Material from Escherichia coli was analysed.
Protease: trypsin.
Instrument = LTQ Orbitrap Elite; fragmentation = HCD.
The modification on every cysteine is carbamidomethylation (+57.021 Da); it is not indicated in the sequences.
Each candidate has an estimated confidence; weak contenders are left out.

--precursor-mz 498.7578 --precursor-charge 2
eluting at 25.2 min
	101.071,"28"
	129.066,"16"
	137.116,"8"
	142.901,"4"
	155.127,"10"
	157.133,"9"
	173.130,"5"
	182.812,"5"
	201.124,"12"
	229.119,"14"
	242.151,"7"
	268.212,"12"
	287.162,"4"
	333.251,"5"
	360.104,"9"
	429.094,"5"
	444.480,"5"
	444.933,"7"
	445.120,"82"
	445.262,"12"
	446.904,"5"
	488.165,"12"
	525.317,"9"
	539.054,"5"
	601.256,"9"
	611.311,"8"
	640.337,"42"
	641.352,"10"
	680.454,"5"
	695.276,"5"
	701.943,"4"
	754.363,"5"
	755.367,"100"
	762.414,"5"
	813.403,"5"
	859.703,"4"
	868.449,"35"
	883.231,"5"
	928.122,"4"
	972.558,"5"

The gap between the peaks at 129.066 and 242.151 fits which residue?
For a gap of 113.085, the match is leucine or isoleucine (L/I), with residue mass 113.084.

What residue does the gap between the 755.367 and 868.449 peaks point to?
Difference 113.082, in line with leucine or isoleucine (L/I) (residue mass 113.084).

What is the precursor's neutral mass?
It is 995.501 Da, since (m/z − 1.00728) × 2 gives that value.

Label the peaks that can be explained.
  101.071 a2
  129.066 b2
  137.116 y1-H2O
  155.127 y1
  201.124 internal LD-CO
  229.119 internal LD
  242.151 b3
  268.212 y2
  360.104 internal DDE
  488.165 internal DDEQ
  525.317 y4
  601.256 b6
  640.337 y5
  755.367 y6
  868.449 y7

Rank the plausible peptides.
- GALDDEQLK[Label:13C(6)15N(2)] (near certain, 99%)